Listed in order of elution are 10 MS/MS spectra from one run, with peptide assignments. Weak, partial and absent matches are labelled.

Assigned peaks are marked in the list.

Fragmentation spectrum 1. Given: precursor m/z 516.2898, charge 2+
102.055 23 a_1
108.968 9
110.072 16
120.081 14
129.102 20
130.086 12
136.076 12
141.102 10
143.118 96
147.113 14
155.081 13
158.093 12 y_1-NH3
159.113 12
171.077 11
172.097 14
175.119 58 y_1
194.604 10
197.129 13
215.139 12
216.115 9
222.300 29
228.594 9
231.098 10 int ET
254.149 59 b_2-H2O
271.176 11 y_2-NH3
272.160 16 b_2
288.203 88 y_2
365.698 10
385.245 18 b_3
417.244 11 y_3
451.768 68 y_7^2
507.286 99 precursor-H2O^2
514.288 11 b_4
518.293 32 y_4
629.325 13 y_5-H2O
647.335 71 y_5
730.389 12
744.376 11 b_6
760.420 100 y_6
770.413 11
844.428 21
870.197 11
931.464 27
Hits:
1) EK(me)IETELR (high)
Molecular formula: C44H78N12O16
Theoretical neutral mass: 1030.5659 Da
Mass error: -0.8 ppm
Share of listed intensity explained: 62%
Taxon: Homo sapiens

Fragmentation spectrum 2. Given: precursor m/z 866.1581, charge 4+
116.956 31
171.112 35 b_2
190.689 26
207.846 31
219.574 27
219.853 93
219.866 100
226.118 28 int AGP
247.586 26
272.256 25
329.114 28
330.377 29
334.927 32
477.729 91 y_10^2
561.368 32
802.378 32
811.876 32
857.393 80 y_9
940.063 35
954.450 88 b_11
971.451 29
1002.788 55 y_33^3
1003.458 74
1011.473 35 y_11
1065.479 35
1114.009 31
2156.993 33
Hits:
1) GLVGEP(ox)GP(ox)AGSKGESGNKGEP(ox)GSAGPQGPPGPSGEEGK (very low)
2) GLVGEP(ox)GPAGSKGESGNKGEP(ox)GSAGP(ox)QGPPGPSGEEGK (very low)

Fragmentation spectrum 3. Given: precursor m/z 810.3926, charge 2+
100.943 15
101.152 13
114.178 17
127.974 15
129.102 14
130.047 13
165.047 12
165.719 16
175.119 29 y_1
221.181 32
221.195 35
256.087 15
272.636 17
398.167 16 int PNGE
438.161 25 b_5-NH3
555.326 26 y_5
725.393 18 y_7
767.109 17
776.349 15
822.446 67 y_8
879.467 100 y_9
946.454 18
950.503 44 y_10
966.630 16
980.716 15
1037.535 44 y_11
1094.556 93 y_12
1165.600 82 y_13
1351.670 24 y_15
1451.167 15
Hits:
1) GPNGEAGSAGPP(ox)GPP(ox)GLR (moderate)

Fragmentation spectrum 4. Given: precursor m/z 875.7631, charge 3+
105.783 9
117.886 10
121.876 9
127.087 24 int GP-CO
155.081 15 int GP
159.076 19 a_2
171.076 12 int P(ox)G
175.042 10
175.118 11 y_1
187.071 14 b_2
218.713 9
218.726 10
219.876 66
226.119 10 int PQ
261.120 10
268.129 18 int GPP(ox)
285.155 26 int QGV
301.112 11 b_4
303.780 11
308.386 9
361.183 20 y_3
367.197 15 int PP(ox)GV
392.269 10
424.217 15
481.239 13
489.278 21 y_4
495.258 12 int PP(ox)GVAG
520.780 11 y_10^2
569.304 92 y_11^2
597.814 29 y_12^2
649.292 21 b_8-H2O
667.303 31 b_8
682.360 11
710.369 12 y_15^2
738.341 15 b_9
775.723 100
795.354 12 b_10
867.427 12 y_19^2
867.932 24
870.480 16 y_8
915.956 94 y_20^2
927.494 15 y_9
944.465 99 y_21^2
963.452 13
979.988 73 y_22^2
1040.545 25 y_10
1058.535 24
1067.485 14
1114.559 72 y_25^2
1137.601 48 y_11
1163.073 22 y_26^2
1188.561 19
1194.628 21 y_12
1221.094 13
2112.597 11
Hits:
1) GEGGPP(ox)GVAGPP(ox)GGSGPAGPP(ox)GPQGVKGER (moderate)

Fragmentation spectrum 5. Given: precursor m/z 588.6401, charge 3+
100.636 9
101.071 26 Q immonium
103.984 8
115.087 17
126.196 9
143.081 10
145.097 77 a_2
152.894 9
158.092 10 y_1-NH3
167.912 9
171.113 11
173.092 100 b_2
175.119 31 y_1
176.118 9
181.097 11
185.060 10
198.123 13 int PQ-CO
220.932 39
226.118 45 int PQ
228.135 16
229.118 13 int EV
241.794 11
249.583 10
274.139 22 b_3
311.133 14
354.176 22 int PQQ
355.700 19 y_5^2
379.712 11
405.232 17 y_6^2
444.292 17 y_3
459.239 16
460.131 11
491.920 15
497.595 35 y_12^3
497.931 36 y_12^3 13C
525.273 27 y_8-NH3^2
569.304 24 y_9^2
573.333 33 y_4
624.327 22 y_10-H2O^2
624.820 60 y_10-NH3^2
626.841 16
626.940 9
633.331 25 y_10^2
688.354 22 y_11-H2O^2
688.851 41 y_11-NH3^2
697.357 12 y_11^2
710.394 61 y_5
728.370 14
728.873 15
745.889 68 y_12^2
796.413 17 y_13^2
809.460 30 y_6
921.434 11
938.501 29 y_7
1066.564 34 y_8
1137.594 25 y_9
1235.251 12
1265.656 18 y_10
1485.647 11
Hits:
1) TATPQQAQEVHEK(fo)LR (high)
Molecular formula: C74H122N24O26
Theoretical neutral mass: 1762.8962 Da
Mass error: +1.3 ppm
Share of listed intensity explained: 75%
Taxon: Homo sapiens

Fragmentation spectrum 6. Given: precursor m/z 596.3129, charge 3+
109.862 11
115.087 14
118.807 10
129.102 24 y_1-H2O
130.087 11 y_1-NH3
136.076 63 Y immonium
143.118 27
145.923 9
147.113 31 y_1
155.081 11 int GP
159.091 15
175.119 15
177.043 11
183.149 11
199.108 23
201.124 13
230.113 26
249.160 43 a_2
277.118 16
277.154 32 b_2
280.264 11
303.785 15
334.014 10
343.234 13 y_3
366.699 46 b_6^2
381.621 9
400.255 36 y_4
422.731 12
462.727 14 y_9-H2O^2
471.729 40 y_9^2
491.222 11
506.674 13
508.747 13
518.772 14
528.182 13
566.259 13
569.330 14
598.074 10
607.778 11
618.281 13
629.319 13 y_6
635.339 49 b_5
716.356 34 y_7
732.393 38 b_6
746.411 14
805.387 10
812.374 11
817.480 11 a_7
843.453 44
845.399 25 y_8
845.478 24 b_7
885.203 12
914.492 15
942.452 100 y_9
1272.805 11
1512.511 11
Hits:
1) YLK(me)SEPIPESNDGPVK (moderate)
2) YLKSE(me)PIPESNDGPVK (very low)
Taxon: Homo sapiens

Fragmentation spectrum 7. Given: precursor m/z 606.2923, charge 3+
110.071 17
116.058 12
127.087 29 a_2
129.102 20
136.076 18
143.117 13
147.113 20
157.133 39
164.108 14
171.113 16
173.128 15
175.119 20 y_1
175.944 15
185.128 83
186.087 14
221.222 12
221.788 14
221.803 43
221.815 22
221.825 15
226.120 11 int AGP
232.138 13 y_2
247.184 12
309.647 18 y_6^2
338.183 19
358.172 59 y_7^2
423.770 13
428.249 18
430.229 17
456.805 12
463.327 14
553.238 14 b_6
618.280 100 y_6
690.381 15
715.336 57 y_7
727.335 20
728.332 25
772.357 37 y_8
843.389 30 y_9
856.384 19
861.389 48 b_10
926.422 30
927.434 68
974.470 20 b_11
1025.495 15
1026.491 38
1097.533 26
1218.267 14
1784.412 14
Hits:
1) GPP(ox)GPMGPPGLAGPP(ox)GESGR (very low)
2) GPPGPMGPP(ox)GLAGPP(ox)GESGR (very low)

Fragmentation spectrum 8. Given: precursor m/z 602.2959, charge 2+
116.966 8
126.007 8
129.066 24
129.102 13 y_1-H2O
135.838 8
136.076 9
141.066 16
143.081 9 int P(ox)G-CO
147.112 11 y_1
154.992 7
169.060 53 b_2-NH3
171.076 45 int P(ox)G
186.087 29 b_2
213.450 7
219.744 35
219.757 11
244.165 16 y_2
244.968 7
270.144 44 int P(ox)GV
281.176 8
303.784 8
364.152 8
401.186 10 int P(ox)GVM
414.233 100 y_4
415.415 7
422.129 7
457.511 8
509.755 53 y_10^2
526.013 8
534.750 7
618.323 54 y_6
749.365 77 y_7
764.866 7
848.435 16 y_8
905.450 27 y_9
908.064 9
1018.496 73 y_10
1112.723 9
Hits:
1) GQP(ox)GVMGFP(ox)GPK (moderate)

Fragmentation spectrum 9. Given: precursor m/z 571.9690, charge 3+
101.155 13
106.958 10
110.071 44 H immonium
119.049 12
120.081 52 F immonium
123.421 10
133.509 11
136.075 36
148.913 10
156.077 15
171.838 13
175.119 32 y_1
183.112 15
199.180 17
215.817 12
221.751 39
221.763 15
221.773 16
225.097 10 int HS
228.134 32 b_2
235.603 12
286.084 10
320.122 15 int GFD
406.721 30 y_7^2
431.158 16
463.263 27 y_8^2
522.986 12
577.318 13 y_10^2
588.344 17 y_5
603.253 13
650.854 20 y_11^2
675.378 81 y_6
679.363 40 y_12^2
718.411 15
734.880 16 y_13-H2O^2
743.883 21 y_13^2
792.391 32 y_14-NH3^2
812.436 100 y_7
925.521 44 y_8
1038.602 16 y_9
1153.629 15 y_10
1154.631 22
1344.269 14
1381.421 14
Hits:
1) INEGFDLLHSGK(fo)SIR (low)
2) INEGFDLLHSGKS(fo)IR (very low)

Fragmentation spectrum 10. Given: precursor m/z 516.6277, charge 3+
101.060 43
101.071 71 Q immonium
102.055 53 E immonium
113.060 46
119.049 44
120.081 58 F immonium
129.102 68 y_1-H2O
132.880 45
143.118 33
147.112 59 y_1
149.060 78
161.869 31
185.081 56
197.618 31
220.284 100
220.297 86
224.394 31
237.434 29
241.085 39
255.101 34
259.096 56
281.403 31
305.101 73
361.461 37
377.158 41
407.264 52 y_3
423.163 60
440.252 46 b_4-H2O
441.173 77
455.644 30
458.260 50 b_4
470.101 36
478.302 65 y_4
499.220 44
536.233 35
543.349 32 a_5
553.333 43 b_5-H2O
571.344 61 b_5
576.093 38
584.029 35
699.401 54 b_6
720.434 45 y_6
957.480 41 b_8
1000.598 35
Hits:
1) K(me)VESLQEEIAFLK (high)
Molecular formula: C71H118N16O22
Theoretical neutral mass: 1546.8607 Da
Mass error: +0.4 ppm
Share of listed intensity explained: 37%
Taxon: Homo sapiens

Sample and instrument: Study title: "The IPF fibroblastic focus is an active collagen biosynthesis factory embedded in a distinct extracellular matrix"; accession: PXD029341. The sample was taken from Homo sapiens. Digestion of the proteins employed trypsin. Instrument: Q Exactive HF, HCD.